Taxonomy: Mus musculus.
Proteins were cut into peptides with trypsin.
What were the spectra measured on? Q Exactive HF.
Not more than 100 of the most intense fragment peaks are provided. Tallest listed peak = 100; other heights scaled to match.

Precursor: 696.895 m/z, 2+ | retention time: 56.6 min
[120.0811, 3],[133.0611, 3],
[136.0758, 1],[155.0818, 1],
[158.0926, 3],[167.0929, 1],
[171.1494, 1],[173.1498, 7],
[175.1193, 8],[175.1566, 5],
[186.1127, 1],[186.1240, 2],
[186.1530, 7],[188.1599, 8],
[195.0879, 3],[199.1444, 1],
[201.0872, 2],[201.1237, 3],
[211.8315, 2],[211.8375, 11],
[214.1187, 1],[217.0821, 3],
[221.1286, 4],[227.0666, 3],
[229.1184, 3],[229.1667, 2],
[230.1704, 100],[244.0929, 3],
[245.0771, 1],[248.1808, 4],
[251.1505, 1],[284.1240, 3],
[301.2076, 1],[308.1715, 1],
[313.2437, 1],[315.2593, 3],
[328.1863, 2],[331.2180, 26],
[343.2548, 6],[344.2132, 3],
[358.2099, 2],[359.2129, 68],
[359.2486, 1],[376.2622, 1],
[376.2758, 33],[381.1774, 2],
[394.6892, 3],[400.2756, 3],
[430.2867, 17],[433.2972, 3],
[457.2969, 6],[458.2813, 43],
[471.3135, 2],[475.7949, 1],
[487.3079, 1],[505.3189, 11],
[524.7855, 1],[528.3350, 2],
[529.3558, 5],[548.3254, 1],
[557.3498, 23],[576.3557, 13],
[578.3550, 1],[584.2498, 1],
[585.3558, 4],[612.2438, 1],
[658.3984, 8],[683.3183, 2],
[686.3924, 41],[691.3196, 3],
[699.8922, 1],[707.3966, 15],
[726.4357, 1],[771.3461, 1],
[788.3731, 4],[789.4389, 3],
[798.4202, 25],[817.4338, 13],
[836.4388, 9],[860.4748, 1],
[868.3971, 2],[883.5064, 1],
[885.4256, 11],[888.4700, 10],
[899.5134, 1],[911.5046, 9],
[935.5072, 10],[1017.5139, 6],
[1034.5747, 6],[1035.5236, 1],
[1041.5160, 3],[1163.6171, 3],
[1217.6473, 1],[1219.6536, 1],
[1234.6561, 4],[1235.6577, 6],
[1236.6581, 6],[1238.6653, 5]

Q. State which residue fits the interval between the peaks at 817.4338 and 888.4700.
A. The residue mass of alanine (A) is 71.0371, which matches the gap of 71.0362.

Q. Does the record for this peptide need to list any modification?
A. Yes, this peptide carries a TMT 6/10/11-plex tag on the N-terminus and a TMT 6/10/11-plex tag on K8.

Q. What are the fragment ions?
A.
y1 +K[TMT6plex]: 376.2758
y2 +E: 505.3189
y3 +A: 576.3557
y4 +M: 707.3966
y5 +E: 836.4388
y6 +V: 935.5072
y7 +V: 1034.5747
b1 +[TMT6plex]-E: 359.2129
b2 +V: 458.2813
b3 +V: 557.3498
b4 +E: 686.3924
b5 +M: 817.4338
b6 +A: 888.4700
b7 +E: 1017.5139
y1-NH3: 359.2486
y2-H2O: 487.3079
a1: 331.2180
a2: 430.2867
a3: 529.3558
a4: 658.3984
a5: 789.4389
a6: 860.4748
internal VV-CO: 171.1494
internal VV: 199.1444
internal AE: 201.0872
internal VE-CO: 201.1237
internal VE: 229.1184
internal VVE: 328.1863
intact tag: 230.1704

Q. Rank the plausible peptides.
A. [TMT6plex]-EVVEMAEK[TMT6plex]
Match probability: 99%
Next best: -

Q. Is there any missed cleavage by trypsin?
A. No missed sites.